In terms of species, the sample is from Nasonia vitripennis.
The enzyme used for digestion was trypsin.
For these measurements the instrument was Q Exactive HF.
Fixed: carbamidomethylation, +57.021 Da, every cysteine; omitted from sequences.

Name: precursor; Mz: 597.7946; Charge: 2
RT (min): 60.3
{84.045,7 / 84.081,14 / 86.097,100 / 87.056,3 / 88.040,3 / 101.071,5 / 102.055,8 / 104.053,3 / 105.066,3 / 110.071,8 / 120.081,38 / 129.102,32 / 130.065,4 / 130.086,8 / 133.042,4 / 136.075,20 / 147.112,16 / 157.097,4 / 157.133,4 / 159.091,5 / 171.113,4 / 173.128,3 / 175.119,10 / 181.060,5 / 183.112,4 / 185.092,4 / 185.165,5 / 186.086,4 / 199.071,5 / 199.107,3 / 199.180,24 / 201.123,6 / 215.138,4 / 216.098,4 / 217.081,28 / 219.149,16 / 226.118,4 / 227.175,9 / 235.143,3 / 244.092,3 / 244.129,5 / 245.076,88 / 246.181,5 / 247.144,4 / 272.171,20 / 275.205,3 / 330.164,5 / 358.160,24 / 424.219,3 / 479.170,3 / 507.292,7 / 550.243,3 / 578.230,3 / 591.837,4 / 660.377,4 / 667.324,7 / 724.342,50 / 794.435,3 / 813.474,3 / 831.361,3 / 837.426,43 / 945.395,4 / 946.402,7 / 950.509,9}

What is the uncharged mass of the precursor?
Take the m/z, subtract 1.00728, multiply what remains by 2, and you get 1193.575 Da.

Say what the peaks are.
[(86.10, "immonium L/I"), (245.08, "b(2)"), (724.34, "y(7)"), (837.43, "y(8)"), (120.08, "immonium F"), (129.10, "y(1)-18"), (217.08, "a(2)"), (358.16, "b(3)"), (199.18, "int IL-28"), (219.15, "int FV-28"), (147.11, "y(1)"), (84.08, "immonium K-17"), (950.51, "y(9)"), (227.18, "int IL"), (130.09, "y(1)-17"), (102.06, "immonium E"), (84.05, "immonium E-18"), (667.32, "y(6)"), (507.29, "y(5)"), (330.16, "a(3)"), (246.18, "y(2)"), (171.11, "int LG"), (247.14, "int FV"), (133.04, "immonium C(cam)"), (88.04, "a(1)")]

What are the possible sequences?
DEILGCGGFVK [secure, 99%]

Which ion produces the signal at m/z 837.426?
The signal at m/z 837.426 is annotated y(8): the last 8 residues (LGCGGFVK), charge 1+.

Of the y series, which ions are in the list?
y1, y2, y5, y6, y7, y8 and y9.

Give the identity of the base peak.
At m/z 86.097: immonium L/I, corresponding to the immonium ion of leucine or isoleucine.